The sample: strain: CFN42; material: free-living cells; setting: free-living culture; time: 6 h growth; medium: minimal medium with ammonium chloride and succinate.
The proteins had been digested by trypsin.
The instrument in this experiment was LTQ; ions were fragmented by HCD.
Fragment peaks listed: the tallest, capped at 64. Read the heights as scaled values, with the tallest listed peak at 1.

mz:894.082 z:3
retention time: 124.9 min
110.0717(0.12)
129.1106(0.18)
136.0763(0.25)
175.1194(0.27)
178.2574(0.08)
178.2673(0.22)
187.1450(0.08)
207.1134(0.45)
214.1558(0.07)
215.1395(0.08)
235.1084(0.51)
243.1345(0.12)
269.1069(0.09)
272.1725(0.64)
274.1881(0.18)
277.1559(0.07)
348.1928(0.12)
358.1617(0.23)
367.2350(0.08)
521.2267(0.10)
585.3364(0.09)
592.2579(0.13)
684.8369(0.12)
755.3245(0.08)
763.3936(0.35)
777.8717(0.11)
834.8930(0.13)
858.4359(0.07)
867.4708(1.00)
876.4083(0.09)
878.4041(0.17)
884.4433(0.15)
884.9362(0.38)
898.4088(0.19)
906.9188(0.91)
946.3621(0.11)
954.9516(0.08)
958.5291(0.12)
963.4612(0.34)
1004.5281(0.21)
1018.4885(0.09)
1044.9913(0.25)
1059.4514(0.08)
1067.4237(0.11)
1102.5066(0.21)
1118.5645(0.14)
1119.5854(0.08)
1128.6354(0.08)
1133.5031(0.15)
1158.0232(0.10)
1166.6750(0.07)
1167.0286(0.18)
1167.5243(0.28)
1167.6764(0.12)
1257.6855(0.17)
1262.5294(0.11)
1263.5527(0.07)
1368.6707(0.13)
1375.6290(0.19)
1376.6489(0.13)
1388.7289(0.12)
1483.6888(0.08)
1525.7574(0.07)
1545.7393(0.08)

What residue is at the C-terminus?
Arginine, symbol R.

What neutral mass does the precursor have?
In daltons, 2679.224, from (m/z − 1.00728) × 3.

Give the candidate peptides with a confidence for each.
AYIEDYLGSNADSYNHPNAAIEPR
Conf.: secure
Other possibilities: none in contention

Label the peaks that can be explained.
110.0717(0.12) immonium H
129.1106(0.18) none
136.0763(0.25) immonium Y
175.1194(0.27) y1
178.2574(0.08) none
178.2673(0.22) none
187.1450(0.08) none
207.1134(0.45) a2
214.1558(0.07) none
215.1395(0.08) internal IE-CO
235.1084(0.51) b2
243.1345(0.12) internal IE
269.1069(0.09) none
272.1725(0.64) y2
274.1881(0.18) none
277.1559(0.07) internal YI
348.1928(0.12) b3
358.1617(0.23) internal IED
367.2350(0.08) none
521.2267(0.10) internal YIED
585.3364(0.09) y5
592.2579(0.13) b5
684.8369(0.12) y12(2+)
755.3245(0.08) b6
763.3936(0.35) none
777.8717(0.11) y14(2+)
834.8930(0.13) y15(2+)
858.4359(0.07) none
867.4708(1.00) y8
876.4083(0.09) none
878.4041(0.17) y16(2+)
884.4433(0.15) none
884.9362(0.38) none
898.4088(0.19) y17-NH3(2+)
906.9188(0.91) y17(2+)
946.3621(0.11) none
954.9516(0.08) y18-NH3(2+)
958.5291(0.12) none
963.4612(0.34) y18(2+)
1004.5281(0.21) y9
1018.4885(0.09) none
1044.9913(0.25) y19(2+)
1059.4514(0.08) none
1067.4237(0.11) none
1102.5066(0.21) y20(2+)
1118.5645(0.14) y10
1119.5854(0.08) none
1128.6354(0.08) none
1133.5031(0.15) none
1158.0232(0.10) y21-H2O(2+)
1166.6750(0.07) none
1167.0286(0.18) y21(2+)
1167.5243(0.28) y21(2+) iso1
1167.6764(0.12) none
1257.6855(0.17) none
1262.5294(0.11) none
1263.5527(0.07) none
1368.6707(0.13) y12
1375.6290(0.19) none
1376.6489(0.13) none
1388.7289(0.12) none
1483.6888(0.08) y13
1525.7574(0.07) none
1545.7393(0.08) none